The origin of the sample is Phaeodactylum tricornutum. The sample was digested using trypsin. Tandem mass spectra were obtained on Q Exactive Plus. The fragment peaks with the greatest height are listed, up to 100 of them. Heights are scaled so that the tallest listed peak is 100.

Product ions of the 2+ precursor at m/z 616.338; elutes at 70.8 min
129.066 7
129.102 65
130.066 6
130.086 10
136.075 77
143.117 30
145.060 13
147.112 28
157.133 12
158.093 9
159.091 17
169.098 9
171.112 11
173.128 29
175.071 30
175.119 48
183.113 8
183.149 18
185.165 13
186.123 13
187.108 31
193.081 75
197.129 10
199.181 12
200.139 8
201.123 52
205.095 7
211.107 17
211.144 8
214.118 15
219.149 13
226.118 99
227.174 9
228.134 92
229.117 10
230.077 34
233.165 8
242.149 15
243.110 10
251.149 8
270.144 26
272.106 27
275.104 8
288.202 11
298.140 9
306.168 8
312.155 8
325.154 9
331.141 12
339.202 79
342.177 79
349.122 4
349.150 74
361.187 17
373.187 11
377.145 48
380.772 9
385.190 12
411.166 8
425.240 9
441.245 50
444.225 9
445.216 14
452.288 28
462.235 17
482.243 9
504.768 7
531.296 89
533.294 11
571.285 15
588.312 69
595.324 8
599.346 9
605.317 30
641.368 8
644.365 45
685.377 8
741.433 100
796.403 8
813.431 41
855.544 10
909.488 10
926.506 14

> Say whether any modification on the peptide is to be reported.
No.

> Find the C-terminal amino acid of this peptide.
It is serine (S).

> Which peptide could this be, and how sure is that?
{"VQNVFPQLLSS": "99%"}

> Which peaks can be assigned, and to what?
y(2) (193.081), y(3) (306.168), y(6) (644.365), b(2) (228.134), b(3) (342.177), b(4) (441.245), b(5) (588.312), b(6) (685.377), b(7) (813.431), b(8) (926.506), y(2)-H2O (175.071), b(2)-NH3 (211.107), b(3)-NH3 (325.154), b(5)-NH3 (571.285), b(7)-NH3 (796.403), b(8)-NH3 (909.488), a(2) (200.139), int PQL (339.202), int NVF (361.187), int FPQ (373.187), int PQLL (452.288)

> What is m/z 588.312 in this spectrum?
The ion b(5) gives the peak at m/z 588.312; it corresponds to the first 5 residues (VQNVF), charge 1+.

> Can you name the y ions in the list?
y2, y3 and y6.

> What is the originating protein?
Uncharacterized protein (PHATRDRAFT_48245, B7G6H1), residues 997 to 1007.

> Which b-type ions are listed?
b2, b3, b4, b5, b6, b7 and b8.